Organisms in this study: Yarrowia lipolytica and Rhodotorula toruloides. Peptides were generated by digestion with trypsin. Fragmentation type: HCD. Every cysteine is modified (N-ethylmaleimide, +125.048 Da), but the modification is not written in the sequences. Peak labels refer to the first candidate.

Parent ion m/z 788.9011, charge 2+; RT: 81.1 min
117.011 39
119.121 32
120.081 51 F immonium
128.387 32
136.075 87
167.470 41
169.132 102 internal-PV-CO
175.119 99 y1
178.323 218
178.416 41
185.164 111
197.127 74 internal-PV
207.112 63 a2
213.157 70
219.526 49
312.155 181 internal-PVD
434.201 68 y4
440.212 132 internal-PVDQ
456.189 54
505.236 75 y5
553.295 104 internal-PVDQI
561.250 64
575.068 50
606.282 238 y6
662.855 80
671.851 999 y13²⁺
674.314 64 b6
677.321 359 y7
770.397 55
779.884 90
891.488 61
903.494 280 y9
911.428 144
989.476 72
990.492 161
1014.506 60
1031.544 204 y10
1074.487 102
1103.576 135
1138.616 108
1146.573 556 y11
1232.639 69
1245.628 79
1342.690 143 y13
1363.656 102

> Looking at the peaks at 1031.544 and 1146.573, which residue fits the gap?
Observed difference: 115.029. Matching residue: aspartate (D). Residue mass: 115.027.

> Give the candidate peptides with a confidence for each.
FSPVDQILATASGDR
Estimated confidence: confident, 99%

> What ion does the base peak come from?
m/z 671.851 corresponds to y13²⁺, i.e. the last 13 residues (PVDQILATASGDR), charge 2+.

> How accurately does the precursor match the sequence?
From the calculated m/z, 788.9019, an error of -1.0 ppm follows.